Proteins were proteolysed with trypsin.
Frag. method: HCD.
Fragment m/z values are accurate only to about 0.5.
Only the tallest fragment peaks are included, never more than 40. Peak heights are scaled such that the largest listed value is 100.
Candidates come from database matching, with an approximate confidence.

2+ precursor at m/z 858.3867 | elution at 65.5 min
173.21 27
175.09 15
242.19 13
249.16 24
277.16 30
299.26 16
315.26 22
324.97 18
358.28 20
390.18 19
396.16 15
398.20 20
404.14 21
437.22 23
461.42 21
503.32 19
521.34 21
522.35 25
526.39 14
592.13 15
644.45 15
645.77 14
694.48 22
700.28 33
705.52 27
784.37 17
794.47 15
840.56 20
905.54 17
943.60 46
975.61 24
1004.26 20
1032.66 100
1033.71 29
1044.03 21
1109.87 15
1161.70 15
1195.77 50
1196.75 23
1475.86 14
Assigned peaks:
y9	975.61
y10 +G	1032.66
y11 +Y	1195.77
b2 +DG	173.21
b4 +AN	358.28
b5 +Y	521.34
b5-H2O or y5	503.32
y10 iso1	1033.71
y11 iso1	1196.75
Interpretation: DGANYYGPYPDASAVR, probability 0.90
PTMs: none; Formula: C76H106N20O26; Precursor mass error: +0.1 ppm; Cleavages seen: 5 of 15; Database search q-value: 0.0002; From protein: UvrABC system protein C (uvrC, Q9RUN0); Protein positions: 115-130; Protein's organism: Deinococcus radiodurans; Observed mass: 1714.759 Da